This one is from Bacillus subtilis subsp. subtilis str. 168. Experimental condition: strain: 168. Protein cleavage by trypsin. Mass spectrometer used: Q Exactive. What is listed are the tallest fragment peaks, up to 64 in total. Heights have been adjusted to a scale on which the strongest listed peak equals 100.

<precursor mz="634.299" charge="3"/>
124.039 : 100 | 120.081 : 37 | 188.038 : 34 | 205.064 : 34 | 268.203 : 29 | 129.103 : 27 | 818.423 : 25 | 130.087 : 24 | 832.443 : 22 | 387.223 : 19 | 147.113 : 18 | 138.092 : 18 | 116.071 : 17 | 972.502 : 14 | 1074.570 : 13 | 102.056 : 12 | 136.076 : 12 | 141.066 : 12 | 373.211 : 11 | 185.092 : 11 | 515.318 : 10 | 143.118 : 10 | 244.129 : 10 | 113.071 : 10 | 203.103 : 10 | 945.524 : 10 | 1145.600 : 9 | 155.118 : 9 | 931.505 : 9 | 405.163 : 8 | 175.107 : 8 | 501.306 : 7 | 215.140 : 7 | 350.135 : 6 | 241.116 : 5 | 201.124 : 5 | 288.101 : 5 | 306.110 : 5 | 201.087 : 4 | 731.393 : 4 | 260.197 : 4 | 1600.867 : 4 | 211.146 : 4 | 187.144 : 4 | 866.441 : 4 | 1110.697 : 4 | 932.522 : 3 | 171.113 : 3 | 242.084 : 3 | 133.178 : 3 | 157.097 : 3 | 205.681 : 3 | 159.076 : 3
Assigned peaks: immonium F = 120.08; b2 = 205.06; y1-H2O = 129.10; y1-NH3 = 130.09; y7 = 832.44; y3 = 387.22; y1 = 147.11; y9 = 1074.57; immonium E = 102.06; b2-CH4SO = 141.07; y4 = 515.32; y8 = 945.52; y10 = 1145.60; internal TTSD = 405.16; internal M(ox)TT = 350.14; b3-H2O = 288.10; b3 = 306.11; y6 = 731.39
Proposed sequence: GM(ox)TTSDFAEITTDKPE(me)K (0.75) / GM(ox)TTSDFAEITTD(me)KPEK (0.10) / something else (0.15)
Localization is not certain.
Protein match: Large ribosomal subunit protein uL2 (rplB, P42919); Location: 15-31; Neutral mass: 1899.875 Da